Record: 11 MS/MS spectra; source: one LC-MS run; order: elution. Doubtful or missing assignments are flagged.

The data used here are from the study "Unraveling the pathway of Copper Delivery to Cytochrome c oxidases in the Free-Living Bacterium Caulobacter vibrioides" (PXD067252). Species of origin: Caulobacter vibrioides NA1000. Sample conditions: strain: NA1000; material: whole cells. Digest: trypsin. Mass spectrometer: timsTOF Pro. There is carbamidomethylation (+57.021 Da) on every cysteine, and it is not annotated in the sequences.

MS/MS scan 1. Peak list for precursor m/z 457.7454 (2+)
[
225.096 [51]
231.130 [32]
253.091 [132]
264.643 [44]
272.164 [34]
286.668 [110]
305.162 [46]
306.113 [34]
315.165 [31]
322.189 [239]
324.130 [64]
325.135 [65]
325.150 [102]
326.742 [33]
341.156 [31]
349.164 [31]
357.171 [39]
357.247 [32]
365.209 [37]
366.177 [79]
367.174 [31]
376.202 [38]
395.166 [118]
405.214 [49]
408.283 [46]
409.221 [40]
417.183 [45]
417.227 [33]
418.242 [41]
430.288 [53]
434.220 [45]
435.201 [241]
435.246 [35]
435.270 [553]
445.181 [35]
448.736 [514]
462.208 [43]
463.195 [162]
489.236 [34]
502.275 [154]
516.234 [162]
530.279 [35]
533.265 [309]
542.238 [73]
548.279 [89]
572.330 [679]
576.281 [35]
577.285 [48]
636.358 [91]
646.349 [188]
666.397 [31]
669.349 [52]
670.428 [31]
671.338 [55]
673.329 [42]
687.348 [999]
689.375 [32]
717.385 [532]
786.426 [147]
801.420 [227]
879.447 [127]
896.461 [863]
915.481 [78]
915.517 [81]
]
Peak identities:
322.189 y_2 +FR
435.270 y_3 +L
572.330 y_4 +H
286.668 y_4²⁺
687.348 y_5 +D
786.426 y_6 +V
305.162 y_2-NH3
418.242 y_3-NH3
669.349 y_5-H2O
325.150 b_3-H2O
462.208 b_4-H2O
463.195 b_4-NH3
576.281 b_5-NH3
315.165 a_3
448.736 parent-H2O²⁺
225.096 int(DH-CO)
253.091 int(DH)
366.177 int(DHL)
Possible identities:
1) QVDHLFR	99%
Formula: C41H63N13O11 | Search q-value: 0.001 | Neutral mass: 913.476 Da | Residues whose order the peaks leave open: F6-R7

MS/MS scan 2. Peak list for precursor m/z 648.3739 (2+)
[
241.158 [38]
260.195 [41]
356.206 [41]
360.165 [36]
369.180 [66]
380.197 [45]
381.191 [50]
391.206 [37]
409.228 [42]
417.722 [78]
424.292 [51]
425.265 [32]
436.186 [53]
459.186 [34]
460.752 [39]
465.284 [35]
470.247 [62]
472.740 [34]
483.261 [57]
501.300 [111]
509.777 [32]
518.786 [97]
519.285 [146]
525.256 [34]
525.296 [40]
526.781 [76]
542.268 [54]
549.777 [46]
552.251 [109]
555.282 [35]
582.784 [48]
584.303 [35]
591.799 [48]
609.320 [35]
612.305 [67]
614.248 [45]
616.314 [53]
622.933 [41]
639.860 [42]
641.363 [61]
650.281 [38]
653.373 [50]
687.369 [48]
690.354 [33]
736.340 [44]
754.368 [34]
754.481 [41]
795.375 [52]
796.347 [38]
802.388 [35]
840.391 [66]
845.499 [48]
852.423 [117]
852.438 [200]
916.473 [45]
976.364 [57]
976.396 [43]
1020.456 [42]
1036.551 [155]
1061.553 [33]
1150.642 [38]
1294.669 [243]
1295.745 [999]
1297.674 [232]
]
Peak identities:
260.195 y_2 +IK
754.481 y_7
542.268 b_5
852.438 b_8 +PNV
483.261 b_9²⁺ +L
1036.551 b_10 +A
409.228 b_4-H2O
736.340 b_7-NH3
509.777 b_10-H2O²⁺
639.860 parent-NH3²⁺
1295.745 parent
Possible identities:
1) QAARDPNVLAIK	90%
Formula: C56H98N18O17 | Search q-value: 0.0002 | Neutral mass: 1294.733 Da | Residues whose order the peaks leave open: Q1-D5, P6-V8, I11-K12

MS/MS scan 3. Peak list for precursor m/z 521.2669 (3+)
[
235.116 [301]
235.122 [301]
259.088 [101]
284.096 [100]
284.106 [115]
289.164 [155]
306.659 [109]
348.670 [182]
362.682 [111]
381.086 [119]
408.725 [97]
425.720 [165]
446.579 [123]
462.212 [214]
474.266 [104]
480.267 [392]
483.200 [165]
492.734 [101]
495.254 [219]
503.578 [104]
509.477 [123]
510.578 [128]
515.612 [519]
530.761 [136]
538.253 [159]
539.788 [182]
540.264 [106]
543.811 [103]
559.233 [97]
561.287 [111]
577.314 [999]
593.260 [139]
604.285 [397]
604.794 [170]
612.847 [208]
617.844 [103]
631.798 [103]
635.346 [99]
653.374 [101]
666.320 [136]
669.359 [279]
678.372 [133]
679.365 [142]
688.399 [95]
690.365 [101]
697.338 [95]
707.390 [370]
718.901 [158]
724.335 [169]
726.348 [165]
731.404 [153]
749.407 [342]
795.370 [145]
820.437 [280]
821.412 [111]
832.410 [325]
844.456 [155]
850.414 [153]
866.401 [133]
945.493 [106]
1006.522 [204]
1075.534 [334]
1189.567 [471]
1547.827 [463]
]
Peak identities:
480.267 y_4
577.314 y_5 +P
289.164 y_5²⁺
678.372 y_6 +T
749.407 y_7 +A
820.437 y_8 +A
1006.522 y_9 +W
731.404 y_7-H2O
495.254 y_9-NH3²⁺
538.253 b_5-H2O
724.335 b_6-H2O
795.370 b_7-H2O
866.401 b_8-H2O
Possible identities:
1) QALENWAATPHAPR	90%
Formula: C69H104N22O20 | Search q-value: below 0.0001 | Neutral mass: 1560.779 Da | Residues whose order the peaks leave open: Q1-N5, H11-R14

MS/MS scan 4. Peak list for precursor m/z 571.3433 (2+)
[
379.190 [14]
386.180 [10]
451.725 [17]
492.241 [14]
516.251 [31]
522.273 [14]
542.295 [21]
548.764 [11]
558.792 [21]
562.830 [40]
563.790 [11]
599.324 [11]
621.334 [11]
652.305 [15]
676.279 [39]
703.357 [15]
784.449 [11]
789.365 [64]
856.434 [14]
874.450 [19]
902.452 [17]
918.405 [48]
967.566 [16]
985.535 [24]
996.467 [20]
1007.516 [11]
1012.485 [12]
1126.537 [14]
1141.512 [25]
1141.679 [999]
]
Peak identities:
542.295 b_6
599.324 b_7 +G
967.566 b_11
562.830 parent-NH3²⁺
1141.679 parent
Possible identities:
1) RGGTGLGLAIAR	90%
Formula: C48H88N18O14 | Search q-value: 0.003 | Neutral mass: 1140.672 Da | Residues whose order the peaks leave open: R1-L6, L8-A11

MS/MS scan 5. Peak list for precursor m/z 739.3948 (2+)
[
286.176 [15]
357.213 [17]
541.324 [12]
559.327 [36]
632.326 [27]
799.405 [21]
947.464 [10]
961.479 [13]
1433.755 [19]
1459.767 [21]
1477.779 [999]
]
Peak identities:
559.327 y_4
632.326 y_12²⁺
286.176 b_3 +TIA
357.213 b_4 +A
541.324 y_4-H2O
799.405 y_7-NH3
961.479 y_8-H2O
1477.779 parent
Possible identities:
1) TIAAAAYAADRLDR	90%
Formula: C63H104N20O21 | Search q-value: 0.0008 | Neutral mass: 1476.775 Da | Residues whose order the peaks leave open: T1-I2, A5-D10, R11-R14

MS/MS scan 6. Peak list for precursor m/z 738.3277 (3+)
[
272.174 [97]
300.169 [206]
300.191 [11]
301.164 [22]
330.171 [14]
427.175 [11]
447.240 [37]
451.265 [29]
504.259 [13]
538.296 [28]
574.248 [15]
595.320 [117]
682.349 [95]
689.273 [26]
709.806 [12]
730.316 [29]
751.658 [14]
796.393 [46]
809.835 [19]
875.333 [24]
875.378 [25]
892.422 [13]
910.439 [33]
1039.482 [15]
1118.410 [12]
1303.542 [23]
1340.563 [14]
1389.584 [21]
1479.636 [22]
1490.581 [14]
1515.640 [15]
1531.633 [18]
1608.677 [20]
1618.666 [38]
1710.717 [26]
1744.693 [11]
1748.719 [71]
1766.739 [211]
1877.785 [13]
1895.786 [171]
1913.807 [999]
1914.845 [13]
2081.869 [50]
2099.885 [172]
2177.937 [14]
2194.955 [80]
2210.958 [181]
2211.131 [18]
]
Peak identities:
451.265 y_3 +LYR
538.296 y_4 +S
595.320 y_5 +G
682.349 y_6 +S
796.393 y_7 +N
910.439 y_8 +N
1039.482 y_9 +E
1340.563 y_12 +DGE
1608.677 y_14 +MH
1766.739 y_16 +GT
1913.807 y_17 +F
2099.885 y_18 +W
300.169 b_2 +LW
447.240 b_3 +F
504.259 b_4 +G
1303.542 b_11
1531.633 b_13 +NN
1618.666 b_14 +S
809.835 b_14²⁺
892.422 y_8-H2O
730.316 y_13-H2O²⁺
1748.719 y_16-H2O
1895.786 y_17-H2O
2081.869 y_18-H2O
1744.693 b_16-H2O
272.174 a_2
427.175 int(GTMH)
Possible identities:
1) LWFGTMHDGEENNSGSLYR	99%
Formula: C96H137N27O32S | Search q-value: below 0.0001 | Neutral mass: 2211.961 Da | Residues whose order the peaks leave open: M6-H7, D8-E10, L17-R19

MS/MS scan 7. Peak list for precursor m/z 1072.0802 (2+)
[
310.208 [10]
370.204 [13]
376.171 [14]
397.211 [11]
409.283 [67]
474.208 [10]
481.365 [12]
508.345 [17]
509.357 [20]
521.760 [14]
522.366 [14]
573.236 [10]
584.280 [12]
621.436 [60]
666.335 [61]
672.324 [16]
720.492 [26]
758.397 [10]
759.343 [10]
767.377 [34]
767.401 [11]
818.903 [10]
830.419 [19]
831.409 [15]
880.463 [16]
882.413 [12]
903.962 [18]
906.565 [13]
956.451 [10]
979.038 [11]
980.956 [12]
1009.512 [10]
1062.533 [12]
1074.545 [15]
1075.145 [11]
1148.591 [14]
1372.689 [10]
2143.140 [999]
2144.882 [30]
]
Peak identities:
666.335 y_6
767.377 y_7 +T
880.463 y_8 +I
310.208 b_3 +VPL
409.283 b_4 +V
508.345 b_5 +V
621.436 b_6 +I
720.492 b_7 +V
906.565 b_9 +GE
2143.140 parent
Possible identities:
1) VPLVVIVGENDQITPAEGHR	90%
Formula: C94H155N27O30 | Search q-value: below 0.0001 | Neutral mass: 2142.146 Da | Residues whose order the peaks leave open: V1-L3, G8-E9, N10-Q12, P15-R20

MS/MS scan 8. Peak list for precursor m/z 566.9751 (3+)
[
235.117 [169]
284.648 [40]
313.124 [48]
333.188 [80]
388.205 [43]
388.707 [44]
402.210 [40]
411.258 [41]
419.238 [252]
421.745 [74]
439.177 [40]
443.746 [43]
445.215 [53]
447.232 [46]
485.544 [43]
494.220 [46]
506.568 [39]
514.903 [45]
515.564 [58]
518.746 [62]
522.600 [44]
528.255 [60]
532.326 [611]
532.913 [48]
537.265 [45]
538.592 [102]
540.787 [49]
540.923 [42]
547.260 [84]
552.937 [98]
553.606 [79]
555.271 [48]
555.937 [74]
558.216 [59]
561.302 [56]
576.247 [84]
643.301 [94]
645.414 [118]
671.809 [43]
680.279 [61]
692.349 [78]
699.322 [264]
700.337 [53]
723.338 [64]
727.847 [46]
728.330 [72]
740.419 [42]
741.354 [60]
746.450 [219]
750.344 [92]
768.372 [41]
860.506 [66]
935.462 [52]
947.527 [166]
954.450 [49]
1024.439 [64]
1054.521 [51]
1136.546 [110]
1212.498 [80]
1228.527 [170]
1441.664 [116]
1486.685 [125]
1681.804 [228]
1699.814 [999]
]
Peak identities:
419.238 y_3 +LMR
532.326 y_4 +L
645.414 y_5 +L
746.450 y_6 +T
860.506 y_7 +N
643.301 b_5
1054.521 b_9
402.210 y_3-NH3
421.745 y_7-H2O²⁺
723.338 b_6-NH3
935.462 b_8-H2O
518.746 b_9-H2O²⁺
561.302 parent-NH3³⁺
692.349 int(PHFPVN)
Possible identities:
1) FNPHFPVNTLLLMR	90%
Formula: C80H123N21O18S | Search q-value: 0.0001 | Neutral mass: 1697.903 Da | Residues whose order the peaks leave open: F1-F5, P6-V7, L12-R14

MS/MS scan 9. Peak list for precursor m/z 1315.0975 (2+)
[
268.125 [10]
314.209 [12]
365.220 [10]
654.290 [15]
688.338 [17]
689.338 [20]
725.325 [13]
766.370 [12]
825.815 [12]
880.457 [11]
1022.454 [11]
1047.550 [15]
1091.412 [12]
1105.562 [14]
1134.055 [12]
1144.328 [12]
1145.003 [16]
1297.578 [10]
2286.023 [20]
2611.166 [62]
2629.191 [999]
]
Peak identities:
766.370 y_6
1047.550 y_9 +PAI
2286.023 y_21
688.338 b_6
2629.191 parent
Possible identities:
1) MLVTENGCSDPFSSGPAILDDTFR	60%
2) something else	40%
Neutral mass: 2628.180 Da

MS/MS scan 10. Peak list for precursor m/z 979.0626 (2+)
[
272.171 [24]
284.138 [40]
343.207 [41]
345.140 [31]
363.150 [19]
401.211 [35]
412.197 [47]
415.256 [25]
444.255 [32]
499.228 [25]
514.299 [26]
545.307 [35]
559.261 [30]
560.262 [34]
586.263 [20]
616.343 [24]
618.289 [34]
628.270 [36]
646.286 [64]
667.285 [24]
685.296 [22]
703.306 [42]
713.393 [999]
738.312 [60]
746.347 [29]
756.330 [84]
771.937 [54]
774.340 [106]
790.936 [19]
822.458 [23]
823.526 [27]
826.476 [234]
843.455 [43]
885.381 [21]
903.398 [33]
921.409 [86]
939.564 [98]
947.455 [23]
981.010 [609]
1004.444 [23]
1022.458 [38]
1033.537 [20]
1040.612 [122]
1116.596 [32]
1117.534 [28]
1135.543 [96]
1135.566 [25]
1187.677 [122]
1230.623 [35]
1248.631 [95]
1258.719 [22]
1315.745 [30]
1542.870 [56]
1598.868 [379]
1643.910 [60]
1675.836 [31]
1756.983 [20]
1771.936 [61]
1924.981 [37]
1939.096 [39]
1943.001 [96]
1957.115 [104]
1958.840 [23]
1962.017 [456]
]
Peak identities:
1033.537 y_9
1542.870 y_14
771.937 y_14²⁺
1643.910 y_15 +T
822.458 y_15²⁺
1756.983 y_16 +I
415.256 b_4
823.526 b_8
1116.596 y_10-H2O
1230.623 y_11-NH3
1957.115 parent
Possible identities:
1) SLITPVVITNGEAFQIVR	90%
Formula: C89H149N23O26 | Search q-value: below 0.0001 | Neutral mass: 1956.111 Da | Residues whose order the peaks leave open: S1-L2, P5-I8, N10-R18

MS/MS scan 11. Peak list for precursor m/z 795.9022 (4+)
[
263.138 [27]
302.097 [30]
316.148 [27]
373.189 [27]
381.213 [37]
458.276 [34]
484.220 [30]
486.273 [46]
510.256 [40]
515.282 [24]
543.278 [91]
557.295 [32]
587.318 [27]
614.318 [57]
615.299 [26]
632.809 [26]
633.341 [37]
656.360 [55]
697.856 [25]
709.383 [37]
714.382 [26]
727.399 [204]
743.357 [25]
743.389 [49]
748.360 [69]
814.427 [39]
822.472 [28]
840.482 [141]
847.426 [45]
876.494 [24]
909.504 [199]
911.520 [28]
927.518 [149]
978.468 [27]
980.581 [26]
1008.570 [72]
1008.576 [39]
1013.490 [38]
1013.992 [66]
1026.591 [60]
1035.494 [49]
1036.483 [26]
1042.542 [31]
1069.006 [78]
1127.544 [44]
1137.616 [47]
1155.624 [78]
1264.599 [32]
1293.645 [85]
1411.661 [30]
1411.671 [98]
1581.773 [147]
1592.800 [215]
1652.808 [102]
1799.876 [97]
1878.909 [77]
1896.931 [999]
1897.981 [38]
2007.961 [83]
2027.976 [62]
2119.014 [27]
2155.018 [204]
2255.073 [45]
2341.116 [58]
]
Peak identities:
381.213 y_3 +AYK
510.256 y_4 +E
748.360 y_6 +TH
847.426 y_7 +V
978.468 y_8 +M
1035.494 y_9 +G
1264.599 y_11 +TQ
632.809 y_11²⁺
1411.671 y_12 +F
1581.773 y_14 +GL
1652.808 y_15 +A
1799.876 y_16 +F
1896.931 y_17 +P
1013.490 y_18²⁺ +E
2155.018 y_19 +E
1127.544 y_20²⁺ +V
2341.116 y_21 +S
557.295 b_5
614.318 b_6 +G
727.399 b_7 +L
840.482 b_8 +L
927.518 b_9 +S
1026.591 b_10 +V
1155.624 b_11 +E
1878.909 y_17-H2O
2007.961 y_18-H2O
1069.006 y_19-H2O²⁺
709.383 b_7-H2O
822.472 b_8-H2O
909.504 b_9-H2O
1008.570 b_10-H2O
1137.616 b_11-H2O
302.097 int(DEG)
316.148 int(SVE)
373.189 int(PFAG)
486.273 int(PFAGL)
633.341 int(PFAGLF)
1013.992 y_18²⁺ M+1
Possible identities:
1) ALKDEGLLSVEEPFAGLFTQGMVTHEAYK	99%
Formula: C144H222N34O45S | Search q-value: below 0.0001 | Neutral mass: 3179.580 Da | Residues whose order the peaks leave open: A1-E5, G16-L17, T19-Q20, T24-H25, A27-K29